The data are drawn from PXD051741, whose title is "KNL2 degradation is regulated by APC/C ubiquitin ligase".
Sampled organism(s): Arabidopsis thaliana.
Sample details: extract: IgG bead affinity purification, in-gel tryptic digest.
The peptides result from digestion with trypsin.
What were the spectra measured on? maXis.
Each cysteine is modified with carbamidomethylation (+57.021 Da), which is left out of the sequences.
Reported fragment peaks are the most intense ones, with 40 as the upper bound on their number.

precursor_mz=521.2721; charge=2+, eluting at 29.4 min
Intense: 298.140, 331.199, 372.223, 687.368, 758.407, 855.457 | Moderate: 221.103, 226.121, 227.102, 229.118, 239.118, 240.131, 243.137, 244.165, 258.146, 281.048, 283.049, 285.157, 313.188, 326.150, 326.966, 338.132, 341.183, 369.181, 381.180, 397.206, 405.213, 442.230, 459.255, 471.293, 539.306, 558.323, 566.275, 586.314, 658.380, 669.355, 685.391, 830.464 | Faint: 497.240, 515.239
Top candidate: WPAEVQSPK
Certainty: 0.99
Modified residues: none | Elemental formula: C48H72N12O14 | Calculated monoisotopic mass: 1040.5291 Da | Bond coverage: 7 of 8 | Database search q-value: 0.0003 | Neutral mass: 1040.530 Da
Assignments: y2 244.165, PAE internal 298.140, y3-H2O 313.188, y3 331.199, PAEV internal 397.206, y4-NH3 442.230, y4 459.255, y5 558.323, y6-H2O 669.355, y6 687.368, y7 758.407, y8 855.457